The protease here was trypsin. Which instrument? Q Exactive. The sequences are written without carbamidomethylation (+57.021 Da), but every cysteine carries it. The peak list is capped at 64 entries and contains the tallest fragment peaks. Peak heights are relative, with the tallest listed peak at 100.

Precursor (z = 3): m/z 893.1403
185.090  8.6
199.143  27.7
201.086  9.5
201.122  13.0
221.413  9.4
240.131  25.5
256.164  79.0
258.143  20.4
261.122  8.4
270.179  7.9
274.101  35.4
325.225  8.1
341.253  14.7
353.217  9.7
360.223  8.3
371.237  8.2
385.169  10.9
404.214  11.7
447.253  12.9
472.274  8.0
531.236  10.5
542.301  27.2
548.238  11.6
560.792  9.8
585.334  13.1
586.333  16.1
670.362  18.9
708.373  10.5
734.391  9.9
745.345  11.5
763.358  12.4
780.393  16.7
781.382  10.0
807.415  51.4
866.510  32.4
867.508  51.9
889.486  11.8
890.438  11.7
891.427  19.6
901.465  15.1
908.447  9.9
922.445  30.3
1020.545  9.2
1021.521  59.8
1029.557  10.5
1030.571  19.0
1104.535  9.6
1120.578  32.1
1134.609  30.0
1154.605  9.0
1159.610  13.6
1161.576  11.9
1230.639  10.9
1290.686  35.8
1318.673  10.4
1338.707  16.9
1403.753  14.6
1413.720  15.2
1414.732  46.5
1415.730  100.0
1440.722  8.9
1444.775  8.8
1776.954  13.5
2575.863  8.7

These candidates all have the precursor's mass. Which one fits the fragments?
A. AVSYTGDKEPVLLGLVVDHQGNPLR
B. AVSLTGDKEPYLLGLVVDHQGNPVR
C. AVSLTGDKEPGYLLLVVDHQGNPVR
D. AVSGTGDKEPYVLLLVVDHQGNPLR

Chosen: B (AVSLTGDKEPYLLGLVVDHQGNPVR). b and y ions that find a matching peak: 2 for A, 17 for B, 14 for C and 2 for D.

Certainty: secure, 99%
Peak labels: 1021.521 y9+ | 807.415 y7+ | 1290.686 y12+ | 1120.578 y10+ | 922.445 y8+ | 542.301 y5+ | 240.131 b3-H2O+ | 258.143 b3+ | 670.362 y6+ | 901.465 b9+ | 1403.753 y13+ | 1776.954 y16+ | 1161.576 b11+ | 404.214 y7++ | 560.792 y10++ | 353.217 b4-H2O+ | 1444.775 b14+ | 371.237 y3+ | 472.274 b5+ | 270.179 GLV internal
Likely co-fragmented peptide: SADATGFLLQQGFSNVK (2+), giving 274.101 b3+ | 360.223 y3+ | 447.253 y4+ | 763.358 b8+ | 1020.545 y9+